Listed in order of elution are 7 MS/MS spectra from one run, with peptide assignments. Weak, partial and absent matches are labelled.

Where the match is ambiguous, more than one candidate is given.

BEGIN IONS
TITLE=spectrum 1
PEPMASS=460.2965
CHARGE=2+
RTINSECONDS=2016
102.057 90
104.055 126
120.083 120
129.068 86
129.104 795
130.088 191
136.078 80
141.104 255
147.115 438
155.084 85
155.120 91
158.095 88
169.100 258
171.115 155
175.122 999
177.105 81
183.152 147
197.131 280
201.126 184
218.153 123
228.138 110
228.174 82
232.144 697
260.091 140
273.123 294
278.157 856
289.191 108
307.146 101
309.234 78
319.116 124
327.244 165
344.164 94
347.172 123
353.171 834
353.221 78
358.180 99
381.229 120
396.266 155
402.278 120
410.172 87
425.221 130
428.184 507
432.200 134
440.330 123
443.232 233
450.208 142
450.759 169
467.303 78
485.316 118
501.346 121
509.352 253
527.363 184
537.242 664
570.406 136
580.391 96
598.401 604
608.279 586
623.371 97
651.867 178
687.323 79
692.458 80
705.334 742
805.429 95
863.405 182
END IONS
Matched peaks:
y(1)	147.115
y(2)	218.153
b(2)	228.174
b(3)	327.244
b(4)	440.330
y(1)-18	129.104
y(1)-17	130.088
y(2)-17	201.126
b(3)-18	309.234
immonium F	120.083
Rank 1: KVVLFNAK picked at isotope +1
Estimated confidence: likely

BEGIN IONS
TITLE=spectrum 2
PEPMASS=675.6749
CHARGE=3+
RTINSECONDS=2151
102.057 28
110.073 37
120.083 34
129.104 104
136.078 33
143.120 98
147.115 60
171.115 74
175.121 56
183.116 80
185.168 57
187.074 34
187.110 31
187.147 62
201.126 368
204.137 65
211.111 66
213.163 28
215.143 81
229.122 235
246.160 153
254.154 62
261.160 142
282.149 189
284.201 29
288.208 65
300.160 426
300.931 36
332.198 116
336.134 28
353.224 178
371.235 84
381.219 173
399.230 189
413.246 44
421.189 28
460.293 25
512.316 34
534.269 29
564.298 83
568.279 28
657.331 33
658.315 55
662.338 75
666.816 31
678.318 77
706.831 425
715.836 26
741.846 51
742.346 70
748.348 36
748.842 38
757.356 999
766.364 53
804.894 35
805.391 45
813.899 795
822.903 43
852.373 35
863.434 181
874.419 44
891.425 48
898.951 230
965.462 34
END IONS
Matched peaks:
y(1)	147.115
y(2)	204.137
y(3)	261.160
y(4)	332.198
y(7)	662.338
y(9)	874.419
y(15)(2+)	678.318
y(16)(2+)	706.831
y(17)(2+)	757.356
y(18)(2+)	813.899
y(19)(2+)	863.434
y(20)(2+)	898.951
b(2)	229.122
b(3)	300.160
b(4)	399.230
b(5)	512.316
y(1)-18	129.104
y(2)-17	187.110
y(17)-18(2+)	748.348
y(17)-17(2+)	748.842
y(18)-18(2+)	804.894
y(18)-17(2+)	805.391
b(2)-18	211.111
b(3)-18	282.149
b(4)-18	381.219
a(1)	102.057
a(2)	201.126
a(4)	371.235
internal VA-28	143.120
internal VA	171.115
internal VI-28	185.168
internal IT-28	187.147
internal VI	213.163
internal IT	215.143
internal AVI	284.201
Rank 1: EVAVITGGN[Ammonia-loss]GGGRPDMAQAGGK
Estimated confidence: likely

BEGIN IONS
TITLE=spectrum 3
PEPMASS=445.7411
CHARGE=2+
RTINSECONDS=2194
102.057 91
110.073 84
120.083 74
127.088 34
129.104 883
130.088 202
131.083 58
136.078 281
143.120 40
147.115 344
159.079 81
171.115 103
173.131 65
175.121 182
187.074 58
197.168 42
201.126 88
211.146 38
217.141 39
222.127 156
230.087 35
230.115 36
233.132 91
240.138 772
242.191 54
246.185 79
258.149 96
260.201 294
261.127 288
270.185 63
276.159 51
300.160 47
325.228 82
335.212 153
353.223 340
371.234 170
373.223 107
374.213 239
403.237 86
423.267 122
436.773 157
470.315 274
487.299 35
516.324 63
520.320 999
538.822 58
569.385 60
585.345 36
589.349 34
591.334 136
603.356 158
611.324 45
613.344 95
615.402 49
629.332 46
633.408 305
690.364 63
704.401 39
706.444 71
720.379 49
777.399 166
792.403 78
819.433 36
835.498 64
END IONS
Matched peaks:
y(1)	175.121
y(3)	403.237
y(4)	516.324
y(5)	603.356
y(6)	704.401
y(7)	819.433
b(2)	187.074
y(5)-18	585.345
a(2)	159.079
Rank 1: AN[Deamidated]TSILDR
Estimated confidence: probable
Modified residues: deamidation on N2
Precursor mass error: +19.2 ppm
Order not fixed by the main ion series: L6-D7

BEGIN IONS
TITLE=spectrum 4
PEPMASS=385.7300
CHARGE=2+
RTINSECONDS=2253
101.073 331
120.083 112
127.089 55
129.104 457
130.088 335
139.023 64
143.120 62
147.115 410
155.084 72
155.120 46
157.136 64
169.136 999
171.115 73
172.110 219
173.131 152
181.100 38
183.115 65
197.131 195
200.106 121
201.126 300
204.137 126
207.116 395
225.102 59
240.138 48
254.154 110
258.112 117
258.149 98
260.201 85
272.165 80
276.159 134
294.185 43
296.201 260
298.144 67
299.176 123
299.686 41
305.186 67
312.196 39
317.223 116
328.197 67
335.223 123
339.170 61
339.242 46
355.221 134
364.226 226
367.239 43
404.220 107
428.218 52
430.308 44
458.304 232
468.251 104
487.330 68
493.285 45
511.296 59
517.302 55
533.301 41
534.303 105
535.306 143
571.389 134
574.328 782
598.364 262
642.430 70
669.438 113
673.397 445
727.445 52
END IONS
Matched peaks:
y(1)	147.115
y(2)	276.159
y(3)	404.220
y(4)	517.302
y(5)	574.328
y(6)	673.397
b(2)	197.131
b(3)	254.154
b(4)	367.239
y(1)-18	129.104
y(1)-17	130.088
y(2)-18	258.149
y(6)-18(2+)	328.197
a(2)	169.136
a(4)	339.242
internal GIQ	299.176
internal GIQE	428.218
immonium Q	101.073
Rank 1: PVGIQEK
Estimated confidence: confident
Modified residues: none
Precursor mass error: +15.6 ppm
Order not fixed by the main ion series: none

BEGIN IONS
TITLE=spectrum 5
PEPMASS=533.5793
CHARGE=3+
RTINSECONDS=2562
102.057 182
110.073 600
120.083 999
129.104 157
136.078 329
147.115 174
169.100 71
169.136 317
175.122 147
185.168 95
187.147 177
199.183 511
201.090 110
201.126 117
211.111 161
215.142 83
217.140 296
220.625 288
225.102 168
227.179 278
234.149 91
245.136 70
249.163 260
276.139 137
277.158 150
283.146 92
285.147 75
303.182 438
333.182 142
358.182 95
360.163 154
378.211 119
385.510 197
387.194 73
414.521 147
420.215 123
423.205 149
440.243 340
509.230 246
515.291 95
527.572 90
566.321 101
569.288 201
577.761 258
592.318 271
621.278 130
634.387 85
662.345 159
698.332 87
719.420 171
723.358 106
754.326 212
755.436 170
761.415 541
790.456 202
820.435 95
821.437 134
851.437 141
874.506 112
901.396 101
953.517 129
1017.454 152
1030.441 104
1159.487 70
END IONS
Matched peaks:
y(1)	175.122
y(3)	303.182
y(4)	440.243
y(4)(2+)	220.625
y(5)	569.288
y(5)(2+)	285.147
y(6)	698.332
y(7)(2+)	423.205
y(9)	1017.454
y(9)(2+)	509.230
y(10)(2+)	577.761
y(11)(2+)	621.278
y(11)(3+)	414.521
b(2)	211.111
b(3)	358.182
b(7)	754.326
b(8)	901.396
b(9)	1030.441
b(10)	1159.487
y(5)-18(2+)	276.139
p-18(3+)	527.572
internal SH	225.102
immonium E	102.057
immonium H	110.073
immonium F	120.083
Rank 1: LN[Ammonia-loss]FSHGDFEEHGAR
Estimated confidence: likely

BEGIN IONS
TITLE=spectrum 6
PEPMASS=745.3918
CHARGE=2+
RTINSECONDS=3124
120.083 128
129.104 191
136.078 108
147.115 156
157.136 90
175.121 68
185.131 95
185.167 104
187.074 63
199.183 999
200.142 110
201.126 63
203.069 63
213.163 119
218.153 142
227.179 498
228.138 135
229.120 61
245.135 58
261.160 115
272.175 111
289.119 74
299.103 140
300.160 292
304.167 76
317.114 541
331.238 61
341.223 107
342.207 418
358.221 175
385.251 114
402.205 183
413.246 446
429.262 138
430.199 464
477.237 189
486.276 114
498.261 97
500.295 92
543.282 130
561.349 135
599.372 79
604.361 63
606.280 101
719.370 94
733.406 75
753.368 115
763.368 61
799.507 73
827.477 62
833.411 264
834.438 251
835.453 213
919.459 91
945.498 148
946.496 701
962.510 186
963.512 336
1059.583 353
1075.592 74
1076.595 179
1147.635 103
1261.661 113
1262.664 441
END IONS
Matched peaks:
y(1)	147.115
y(2)	261.160
y(4)	477.237
y(5)	606.280
y(6)	719.370
y(7)	833.411
y(8)	946.496
y(9)	1059.583
b(2)	203.069
b(3)	317.114
b(4)	430.199
b(5)	543.282
y(1)-18	129.104
b(3)-18	299.103
a(3)	289.119
a(4)	402.205
internal NLI	341.223
Rank 1: DSNLIINLESENK picked at isotope +1
Estimated confidence: confident
Modified residues: none
Order not fixed by the main ion series: D1-S2, S10-E11

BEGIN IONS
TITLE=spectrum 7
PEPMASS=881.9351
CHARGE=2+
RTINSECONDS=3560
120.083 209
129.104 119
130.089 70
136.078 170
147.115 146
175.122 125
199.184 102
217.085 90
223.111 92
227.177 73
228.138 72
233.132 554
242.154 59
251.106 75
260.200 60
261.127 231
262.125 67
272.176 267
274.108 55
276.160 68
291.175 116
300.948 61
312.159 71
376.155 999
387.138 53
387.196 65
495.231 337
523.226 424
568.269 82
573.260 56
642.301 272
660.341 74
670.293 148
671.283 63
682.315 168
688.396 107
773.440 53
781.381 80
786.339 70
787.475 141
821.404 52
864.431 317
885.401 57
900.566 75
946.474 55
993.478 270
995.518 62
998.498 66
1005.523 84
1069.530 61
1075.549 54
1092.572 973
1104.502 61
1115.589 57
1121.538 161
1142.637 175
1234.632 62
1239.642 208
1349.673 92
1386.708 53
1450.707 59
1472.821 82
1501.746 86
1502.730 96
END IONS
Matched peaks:
y(1)	147.115
y(2)	276.160
y(4)	568.269
y(5)	682.315
y(6)	781.381
y(8)	995.518
y(9)	1092.572
y(10)	1239.642
y(11)	1386.708
y(12)	1501.746
b(2)	261.127
b(3)	376.155
b(4)	523.226
b(5)	670.293
y(1)-18	129.104
y(1)-17	130.089
y(3)-18	387.196
y(9)-17	1075.549
a(2)	233.132
a(4)	495.231
a(5)	642.301
immonium F	120.083
immonium Y	136.078
Rank 1: PYDFFPLTVNYEEK picked at isotope +1
Estimated confidence: probable
Modified residues: none
Order not fixed by the main ion series: P1-Y2, L7-T8, Y11-E12

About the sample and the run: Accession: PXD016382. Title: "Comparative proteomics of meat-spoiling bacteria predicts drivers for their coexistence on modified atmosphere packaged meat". The digestion used trypsin. Fragmentation: HCD; instrument: Q Exactive HF-X.